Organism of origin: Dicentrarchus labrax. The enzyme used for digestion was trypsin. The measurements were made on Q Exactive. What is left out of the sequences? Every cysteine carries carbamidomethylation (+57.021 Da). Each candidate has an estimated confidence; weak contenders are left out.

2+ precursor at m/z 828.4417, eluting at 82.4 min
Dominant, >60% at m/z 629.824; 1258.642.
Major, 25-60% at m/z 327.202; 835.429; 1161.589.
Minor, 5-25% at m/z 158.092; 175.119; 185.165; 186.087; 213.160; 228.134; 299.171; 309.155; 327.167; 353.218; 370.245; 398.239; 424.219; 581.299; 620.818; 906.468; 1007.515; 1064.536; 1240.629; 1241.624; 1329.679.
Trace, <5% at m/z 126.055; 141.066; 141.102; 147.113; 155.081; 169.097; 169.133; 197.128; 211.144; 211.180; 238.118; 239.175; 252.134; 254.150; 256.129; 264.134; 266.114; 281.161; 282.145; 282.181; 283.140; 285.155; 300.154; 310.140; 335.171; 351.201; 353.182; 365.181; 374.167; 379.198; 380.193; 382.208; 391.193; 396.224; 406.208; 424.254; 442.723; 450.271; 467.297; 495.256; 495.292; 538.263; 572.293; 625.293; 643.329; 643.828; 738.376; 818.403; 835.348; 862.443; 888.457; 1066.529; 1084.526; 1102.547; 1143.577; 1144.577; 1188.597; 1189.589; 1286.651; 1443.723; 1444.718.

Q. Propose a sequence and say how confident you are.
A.
  VLNAPPGTAPISFSER (99%)

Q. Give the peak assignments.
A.
m/z 141.102: int AP-CO
m/z 155.081: int PG
m/z 158.092: y1-NH3+
m/z 169.097: int AP
m/z 175.119: y1+
m/z 185.165: a2+
m/z 186.087: int NA
m/z 211.144: int PI
m/z 213.160: b2+
m/z 228.134: int LN
m/z 238.118: int PGT-H2O
m/z 252.134: int PPG
m/z 256.129: int PGT
m/z 282.181: int API
m/z 283.140: int NAP
m/z 299.171: int LNA
m/z 327.167: int PGTA
m/z 327.202: b3+
m/z 353.182: int PPGT
m/z 370.245: a4+
m/z 374.167: y3-NH3+
m/z 380.193: int NAPP
m/z 391.193: y3+
m/z 396.224: int LNAP
m/z 398.239: b4+
m/z 424.219: int PPGTA
m/z 467.297: a5+
m/z 495.256: y9-H2O++
m/z 495.292: b5+
m/z 538.263: y4+
m/z 572.293: y11-H2O++
m/z 581.299: y11++
m/z 620.818: y12-H2O++
m/z 625.293: y5+
m/z 629.824: y12++
m/z 738.376: y6+
m/z 818.403: y7-NH3+
m/z 835.429: y7+
m/z 888.457: y8-H2O+
m/z 906.468: y8+
m/z 1007.515: y9+
m/z 1064.536: y10+
m/z 1143.577: y11-H2O+
m/z 1144.577: y11-H2O+ 13C
m/z 1161.589: y11+
m/z 1240.629: y12-H2O+
m/z 1241.624: y12-NH3+
m/z 1258.642: y12+
m/z 1329.679: y13+
m/z 1443.723: y14+
m/z 1444.718: y14+ 13C

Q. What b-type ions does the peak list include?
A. b2, b3, b4 and b5.

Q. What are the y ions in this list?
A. y1, y3, y4, y5, y6, y7, y8, y9, y10, y11, y12, y13 and y14.